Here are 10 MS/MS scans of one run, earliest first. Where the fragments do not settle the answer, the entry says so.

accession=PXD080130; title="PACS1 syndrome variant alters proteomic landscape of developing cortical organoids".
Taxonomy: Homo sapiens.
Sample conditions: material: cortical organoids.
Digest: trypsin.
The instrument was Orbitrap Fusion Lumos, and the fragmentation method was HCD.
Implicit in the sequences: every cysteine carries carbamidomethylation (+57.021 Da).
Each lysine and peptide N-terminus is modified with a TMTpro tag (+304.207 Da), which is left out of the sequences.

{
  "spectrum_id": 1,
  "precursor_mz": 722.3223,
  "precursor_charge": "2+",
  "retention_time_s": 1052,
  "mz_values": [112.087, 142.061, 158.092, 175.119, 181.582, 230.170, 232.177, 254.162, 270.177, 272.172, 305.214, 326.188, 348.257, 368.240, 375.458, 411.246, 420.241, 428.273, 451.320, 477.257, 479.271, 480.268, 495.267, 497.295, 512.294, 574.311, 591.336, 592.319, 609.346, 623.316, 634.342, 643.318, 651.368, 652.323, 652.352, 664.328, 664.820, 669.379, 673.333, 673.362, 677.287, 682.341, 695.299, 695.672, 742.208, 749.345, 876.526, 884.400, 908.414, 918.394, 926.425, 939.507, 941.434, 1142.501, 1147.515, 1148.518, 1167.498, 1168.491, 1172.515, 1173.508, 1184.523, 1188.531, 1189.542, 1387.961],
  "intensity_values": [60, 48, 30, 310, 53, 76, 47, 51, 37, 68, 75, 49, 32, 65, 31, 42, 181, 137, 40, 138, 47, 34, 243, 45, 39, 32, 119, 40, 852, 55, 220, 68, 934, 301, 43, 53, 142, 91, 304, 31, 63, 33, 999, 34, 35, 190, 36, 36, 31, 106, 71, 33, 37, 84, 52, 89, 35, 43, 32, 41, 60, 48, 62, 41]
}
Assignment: DCDPGS[Phospho]PRR (confidence 0.99)
PTMs: phosphorylation on S6
Formula: C48[13C]7H92N17[15N]2O22PS
Assigned peaks:
112.087,imm(R-NH3)
158.092,y1-NH3
175.119,y1
254.162,internal-PR
305.214,whole tag
326.188,y6-H3PO4 2+
411.246,y3-NH3
420.241,b1
428.273,y3
497.295,y4-H3PO4
651.368,y6-H3PO4
673.333,p-H3PO4 2+
677.287,b3-H2O
695.299,b3
749.345,y6
918.394,b6-H3PO4
926.425,y8-H3PO4

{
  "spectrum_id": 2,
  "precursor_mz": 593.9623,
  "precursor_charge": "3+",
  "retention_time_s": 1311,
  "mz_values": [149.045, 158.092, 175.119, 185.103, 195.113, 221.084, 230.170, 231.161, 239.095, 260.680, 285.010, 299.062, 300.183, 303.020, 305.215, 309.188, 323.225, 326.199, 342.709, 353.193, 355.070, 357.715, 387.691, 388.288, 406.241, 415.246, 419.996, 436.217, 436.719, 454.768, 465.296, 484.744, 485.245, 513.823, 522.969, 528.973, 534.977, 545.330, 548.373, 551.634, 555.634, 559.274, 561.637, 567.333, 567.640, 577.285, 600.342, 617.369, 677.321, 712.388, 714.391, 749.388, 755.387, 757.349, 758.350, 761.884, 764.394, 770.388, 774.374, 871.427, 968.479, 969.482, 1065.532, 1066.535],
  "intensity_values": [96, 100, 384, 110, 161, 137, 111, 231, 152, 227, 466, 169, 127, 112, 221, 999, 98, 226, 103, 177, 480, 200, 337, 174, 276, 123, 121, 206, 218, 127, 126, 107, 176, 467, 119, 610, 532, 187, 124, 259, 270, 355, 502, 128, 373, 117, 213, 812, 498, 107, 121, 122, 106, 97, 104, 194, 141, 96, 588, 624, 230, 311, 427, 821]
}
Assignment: RSS[Phospho]PPPPPSGSSSR (confidence 0.90); or RS[Phospho]SPPPPPSGSSSR (confidence 0.05)
The site of the modification is ambiguous.
PTMs: phosphorylation on S3
Formula: C65[13C]7H120N21[15N]2O27P
Assigned peaks (first sequence):
158.092,y1-NH3
175.119,y1
231.161,b1 2+
305.215,whole tag
309.188,b3-H3PO4 2+
357.715,b4-H3PO4 2+
387.691,y8 2+
406.241,b5-H3PO4 2+
436.217,y4
454.768,b6-H3PO4 2+
484.744,y10 2+
617.369,b3-H3PO4
677.321,y7
757.349,y8-NH3
774.374,y8
871.427,y9
968.479,y10
1065.532,y11

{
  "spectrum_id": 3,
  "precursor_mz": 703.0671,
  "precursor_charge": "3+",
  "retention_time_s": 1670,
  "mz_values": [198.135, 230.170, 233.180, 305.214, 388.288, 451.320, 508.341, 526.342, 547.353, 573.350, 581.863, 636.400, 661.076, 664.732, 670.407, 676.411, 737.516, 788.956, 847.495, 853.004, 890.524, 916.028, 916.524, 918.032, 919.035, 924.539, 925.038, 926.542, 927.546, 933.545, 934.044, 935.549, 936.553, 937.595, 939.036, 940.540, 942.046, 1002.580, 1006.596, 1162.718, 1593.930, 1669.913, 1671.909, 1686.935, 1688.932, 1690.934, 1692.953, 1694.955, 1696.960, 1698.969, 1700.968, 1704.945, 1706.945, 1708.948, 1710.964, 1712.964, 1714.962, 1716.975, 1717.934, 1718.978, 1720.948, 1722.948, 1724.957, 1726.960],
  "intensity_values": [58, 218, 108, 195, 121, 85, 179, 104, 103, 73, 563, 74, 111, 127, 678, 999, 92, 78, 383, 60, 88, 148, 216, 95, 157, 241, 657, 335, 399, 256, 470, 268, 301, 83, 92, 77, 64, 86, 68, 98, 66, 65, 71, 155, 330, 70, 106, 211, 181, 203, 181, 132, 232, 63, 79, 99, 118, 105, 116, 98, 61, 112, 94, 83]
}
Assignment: KAERS[Phospho]PNQGK (confidence 0.99)
PTMs: phosphorylation on S5
Formula: C69[13C]21H155N20[15N]6O28P
Assigned peaks:
305.214,whole tag
451.320,y1
508.341,y2
547.353,b4 2+
581.863,b5-H3PO4 2+
636.400,y3
670.407,p-H3PO4 3+
737.516,b1
847.495,y5
916.524,y6-H3PO4
937.595,b3
1162.718,b5-H3PO4

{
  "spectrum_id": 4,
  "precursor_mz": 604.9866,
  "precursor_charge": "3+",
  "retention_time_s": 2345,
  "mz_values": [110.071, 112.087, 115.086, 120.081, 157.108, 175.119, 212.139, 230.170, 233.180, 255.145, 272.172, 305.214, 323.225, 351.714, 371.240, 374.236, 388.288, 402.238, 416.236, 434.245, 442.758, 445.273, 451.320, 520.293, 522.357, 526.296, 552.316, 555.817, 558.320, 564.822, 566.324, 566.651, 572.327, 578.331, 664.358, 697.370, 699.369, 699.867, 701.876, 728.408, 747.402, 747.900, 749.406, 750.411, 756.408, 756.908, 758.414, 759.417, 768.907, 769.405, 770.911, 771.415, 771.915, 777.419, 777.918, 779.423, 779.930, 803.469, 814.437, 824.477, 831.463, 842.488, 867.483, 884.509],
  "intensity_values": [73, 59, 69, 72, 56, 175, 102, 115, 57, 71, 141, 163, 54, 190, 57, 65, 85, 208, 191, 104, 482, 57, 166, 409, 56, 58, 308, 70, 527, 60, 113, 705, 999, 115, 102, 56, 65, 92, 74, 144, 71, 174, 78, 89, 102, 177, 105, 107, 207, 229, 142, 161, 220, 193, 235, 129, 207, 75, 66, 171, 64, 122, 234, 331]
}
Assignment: S[Phospho]ATREPPYRVPR (confidence 0.90); or SAT[Phospho]REPPYRVPR (confidence 0.10)
The site of the modification is ambiguous.
PTMs: phosphorylation on S1
Formula: C70[13C]7H127N22[15N]2O24P
Assigned peaks (first sequence):
112.087,imm(R-NH3)
157.108,y1-H2O
175.119,y1
255.145,y2-NH3
272.172,y2
305.214,whole tag
351.714,b4-H3PO4 2+
371.240,y3
416.236,b5-H3PO4 2+
434.245,y7-NH3 2+
442.758,y7 2+
445.273,b2-H3PO4
572.327,p-H3PO4 3+
831.463,b5-H3PO4
867.483,y7-NH3
884.509,y7

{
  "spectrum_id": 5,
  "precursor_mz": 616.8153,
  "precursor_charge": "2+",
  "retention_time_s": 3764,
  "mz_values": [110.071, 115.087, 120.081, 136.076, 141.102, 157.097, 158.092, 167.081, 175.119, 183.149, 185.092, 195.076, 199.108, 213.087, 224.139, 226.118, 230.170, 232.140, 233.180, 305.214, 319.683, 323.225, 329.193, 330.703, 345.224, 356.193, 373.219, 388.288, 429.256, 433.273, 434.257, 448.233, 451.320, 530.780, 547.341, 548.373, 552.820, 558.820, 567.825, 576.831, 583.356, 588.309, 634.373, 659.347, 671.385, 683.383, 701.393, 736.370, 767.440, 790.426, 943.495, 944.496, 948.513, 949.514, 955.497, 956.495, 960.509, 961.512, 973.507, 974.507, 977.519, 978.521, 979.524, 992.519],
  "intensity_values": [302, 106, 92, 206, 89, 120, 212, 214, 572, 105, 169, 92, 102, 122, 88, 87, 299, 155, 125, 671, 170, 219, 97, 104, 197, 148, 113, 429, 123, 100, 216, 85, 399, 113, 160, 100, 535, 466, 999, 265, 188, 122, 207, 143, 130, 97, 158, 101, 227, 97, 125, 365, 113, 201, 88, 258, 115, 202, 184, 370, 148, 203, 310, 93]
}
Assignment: EISSS[Phospho]LGR (confidence 0.75); or EISS[Phospho]SLGR (confidence 0.20)
The site of the modification is ambiguous.
Assigned peaks (first sequence):
158.092,y1-NH3
175.119,y1
232.140,y2
305.214,whole tag
345.224,y3
434.257,b1
547.341,b2
567.825,p-H3PO4 2+
588.309,y6-H3PO4
634.373,b3
701.393,y7-H3PO4
790.426,b5-H3PO4

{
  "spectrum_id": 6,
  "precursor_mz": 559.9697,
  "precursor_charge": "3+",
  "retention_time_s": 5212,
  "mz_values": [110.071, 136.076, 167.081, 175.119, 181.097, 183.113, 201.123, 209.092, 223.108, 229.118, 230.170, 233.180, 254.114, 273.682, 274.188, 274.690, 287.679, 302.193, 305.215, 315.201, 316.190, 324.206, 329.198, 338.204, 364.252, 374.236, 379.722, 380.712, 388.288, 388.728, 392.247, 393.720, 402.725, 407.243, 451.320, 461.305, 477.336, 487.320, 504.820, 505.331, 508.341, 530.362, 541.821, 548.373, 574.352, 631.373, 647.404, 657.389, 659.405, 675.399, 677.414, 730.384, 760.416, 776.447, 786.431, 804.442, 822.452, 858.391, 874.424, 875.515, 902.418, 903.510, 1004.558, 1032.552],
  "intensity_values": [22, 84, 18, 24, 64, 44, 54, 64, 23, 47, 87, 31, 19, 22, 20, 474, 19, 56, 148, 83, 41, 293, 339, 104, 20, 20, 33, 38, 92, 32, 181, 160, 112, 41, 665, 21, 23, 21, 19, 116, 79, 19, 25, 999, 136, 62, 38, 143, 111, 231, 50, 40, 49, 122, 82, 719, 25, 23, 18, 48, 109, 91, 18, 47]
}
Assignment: SLS[Phospho]TEVEPK (confidence 0.95)
PTMs: phosphorylation on S3
Formula: C58[13C]14H123N12[15N]4O26P
Assigned peaks:
201.123,internal-EV-CO
229.118,internal-EV
274.690,y2 2+
305.215,whole tag
364.252,a1
392.247,b1
451.320,y1
477.336,a2
487.320,b2-H2O
505.331,b2
530.362,y2-H2O
548.373,y2
574.352,b3-H3PO4
659.405,y3-H2O
675.399,b4-H3PO4
677.414,y3
804.442,b5-H3PO4
874.424,a5
902.418,b5
903.510,b6-H3PO4
1032.552,b7-H3PO4

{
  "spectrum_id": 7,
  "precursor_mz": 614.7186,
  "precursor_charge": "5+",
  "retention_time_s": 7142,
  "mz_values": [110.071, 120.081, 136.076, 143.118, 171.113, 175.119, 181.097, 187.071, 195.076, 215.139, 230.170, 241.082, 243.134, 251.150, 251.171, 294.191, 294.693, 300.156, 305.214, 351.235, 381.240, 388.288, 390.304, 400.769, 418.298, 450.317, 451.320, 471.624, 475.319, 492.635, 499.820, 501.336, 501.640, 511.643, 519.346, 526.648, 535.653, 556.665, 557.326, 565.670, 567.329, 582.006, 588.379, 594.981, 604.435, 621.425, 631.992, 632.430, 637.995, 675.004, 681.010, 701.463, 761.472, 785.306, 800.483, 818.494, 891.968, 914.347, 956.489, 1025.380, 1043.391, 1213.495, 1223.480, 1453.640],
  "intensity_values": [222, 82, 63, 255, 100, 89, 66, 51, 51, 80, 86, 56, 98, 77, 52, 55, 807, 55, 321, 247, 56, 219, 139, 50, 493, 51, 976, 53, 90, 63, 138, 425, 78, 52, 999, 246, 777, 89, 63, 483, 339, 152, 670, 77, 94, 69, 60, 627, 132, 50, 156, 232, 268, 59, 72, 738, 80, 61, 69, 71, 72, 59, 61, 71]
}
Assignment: LTLEGLEEDDDDRVS[Phospho]PTVLHK (confidence 0.95)
PTMs: phosphorylation on S15
Formula: C117[13C]14H216N29[15N]4O48P
Assigned peaks:
110.071,imm(H)
143.118,internal-GL-CO
171.113,internal-GL
187.071,internal-EG
215.139,internal-TL
243.134,internal-LE
251.150,internal-LH
294.693,y2 2+
300.156,internal-LEG
305.214,whole tag
351.235,y3 2+
390.304,a1
400.769,y4 2+
418.298,b1
451.320,y1
499.820,y6 2+
501.336,b2-H2O
519.346,b2
588.379,y2
604.435,a3
632.430,b3
701.463,y3
761.472,b4
800.483,b5-H2O
818.494,b5
891.968,y13-H3PO4 2+
956.489,y14-H3PO4 2+

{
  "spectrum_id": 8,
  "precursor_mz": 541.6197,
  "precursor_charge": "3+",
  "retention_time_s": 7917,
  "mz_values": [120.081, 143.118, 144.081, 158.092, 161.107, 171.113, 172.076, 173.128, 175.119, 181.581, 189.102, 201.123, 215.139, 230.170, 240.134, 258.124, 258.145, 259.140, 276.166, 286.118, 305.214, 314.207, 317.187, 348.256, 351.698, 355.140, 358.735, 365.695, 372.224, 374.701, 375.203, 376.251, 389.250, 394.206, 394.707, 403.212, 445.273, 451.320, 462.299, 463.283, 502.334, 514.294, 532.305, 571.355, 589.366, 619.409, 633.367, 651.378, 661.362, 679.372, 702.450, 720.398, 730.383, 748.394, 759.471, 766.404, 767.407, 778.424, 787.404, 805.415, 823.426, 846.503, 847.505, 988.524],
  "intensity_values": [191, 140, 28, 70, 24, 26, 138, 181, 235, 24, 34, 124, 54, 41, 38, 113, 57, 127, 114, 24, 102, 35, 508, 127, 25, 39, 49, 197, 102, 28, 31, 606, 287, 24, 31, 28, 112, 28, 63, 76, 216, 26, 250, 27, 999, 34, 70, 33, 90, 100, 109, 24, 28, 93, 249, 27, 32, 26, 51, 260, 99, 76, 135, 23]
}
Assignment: ASS[Phospho]FSGISILTR (confidence 0.95)
PTMs: phosphorylation on S3
Formula: C62[13C]7H117N16[15N]2O24P
Assigned peaks:
120.081,imm(F)
143.118,internal-GI-CO
158.092,y1-NH3
171.113,internal-GI
173.128,internal-IS-CO
175.119,y1
201.123,internal-IS
215.139,internal-LT
240.134,internal-SGI-H2O
258.145,internal-SGI
259.140,y2-NH3
276.166,y2
305.214,whole tag
314.207,internal-ISI
348.256,a1
372.224,y3-NH3
376.251,b1
389.250,y3
445.273,b2-H2O
463.283,b2
502.334,y4
532.305,b3-H3PO4
571.355,y5-H2O
589.366,y5
679.372,b4-H3PO4
702.450,y6
759.471,y7
766.404,b5-H3PO4
823.426,b6-H3PO4
846.503,y8

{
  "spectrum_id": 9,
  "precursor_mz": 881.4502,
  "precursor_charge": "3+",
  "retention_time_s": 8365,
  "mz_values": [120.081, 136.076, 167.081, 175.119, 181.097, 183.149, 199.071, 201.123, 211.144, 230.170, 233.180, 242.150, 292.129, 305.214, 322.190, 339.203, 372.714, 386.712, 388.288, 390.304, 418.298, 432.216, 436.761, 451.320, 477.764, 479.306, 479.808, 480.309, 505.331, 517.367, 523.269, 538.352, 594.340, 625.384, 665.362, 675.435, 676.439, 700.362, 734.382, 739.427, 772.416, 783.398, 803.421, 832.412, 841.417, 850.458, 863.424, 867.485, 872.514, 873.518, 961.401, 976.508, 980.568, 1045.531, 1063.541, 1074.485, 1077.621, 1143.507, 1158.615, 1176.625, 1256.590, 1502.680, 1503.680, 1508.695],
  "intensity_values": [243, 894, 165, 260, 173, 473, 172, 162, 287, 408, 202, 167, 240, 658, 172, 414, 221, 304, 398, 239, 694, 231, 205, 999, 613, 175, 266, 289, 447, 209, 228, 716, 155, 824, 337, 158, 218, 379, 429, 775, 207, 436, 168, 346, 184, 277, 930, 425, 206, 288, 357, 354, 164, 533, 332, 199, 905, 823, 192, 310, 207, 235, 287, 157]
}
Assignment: LSCS[Phospho]ELSLYQPLQNSSK (confidence 0.99)
PTMs: phosphorylation on S4
Formula: C99[13C]14H187N24[15N]4O39PS
Assigned peaks:
136.076,imm(Y)
183.149,internal-PL-CO
201.123,internal-LS
211.144,internal-PL
242.150,internal-LQ
292.129,internal-YQ
305.214,whole tag
339.203,internal-QPL
390.304,a1
418.298,b1
451.320,y1
505.331,b2
538.352,y2
594.340,y8-H2O 2+
625.384,y3
665.362,b3
734.382,b4-H3PO4
739.427,y4
850.458,y5-NH3
863.424,b5-H3PO4
867.485,y5
961.401,b5
976.508,b6-H3PO4
980.568,y6
1063.541,b7-H3PO4
1074.485,b6
1077.621,y7
1143.507,b7-H2O
1176.625,b8-H3PO4
1256.590,b8-H2O

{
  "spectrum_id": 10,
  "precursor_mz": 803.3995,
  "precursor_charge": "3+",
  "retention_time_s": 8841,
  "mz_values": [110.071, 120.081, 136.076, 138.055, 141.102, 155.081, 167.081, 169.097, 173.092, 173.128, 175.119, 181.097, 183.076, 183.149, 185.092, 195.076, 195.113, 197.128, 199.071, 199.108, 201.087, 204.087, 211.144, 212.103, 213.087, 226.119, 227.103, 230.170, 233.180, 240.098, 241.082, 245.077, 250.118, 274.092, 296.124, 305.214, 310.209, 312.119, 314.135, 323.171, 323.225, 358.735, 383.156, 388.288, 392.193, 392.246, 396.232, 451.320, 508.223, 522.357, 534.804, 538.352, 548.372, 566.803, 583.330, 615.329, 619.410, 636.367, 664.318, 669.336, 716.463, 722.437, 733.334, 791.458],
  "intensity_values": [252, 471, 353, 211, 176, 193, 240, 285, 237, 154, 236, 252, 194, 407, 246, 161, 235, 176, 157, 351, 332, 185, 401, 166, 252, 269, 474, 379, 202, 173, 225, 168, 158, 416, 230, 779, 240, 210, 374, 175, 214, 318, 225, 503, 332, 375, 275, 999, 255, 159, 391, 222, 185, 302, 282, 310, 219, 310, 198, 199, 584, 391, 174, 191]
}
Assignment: RAGS[Phospho]PEVQGAMGS[Phospho]PAPK (confidence 0.45); or SQT[Phospho]DSPDGSSGLGISSPK (confidence 0.10)
Another sequence also explains some of the peaks.
Assigned peaks (first sequence):
305.214,whole tag
310.209,y3 2+
358.735,y4 2+
451.320,y1
548.372,y2
619.410,y3
664.318,y10 2+
669.336,b10 2+
716.463,y4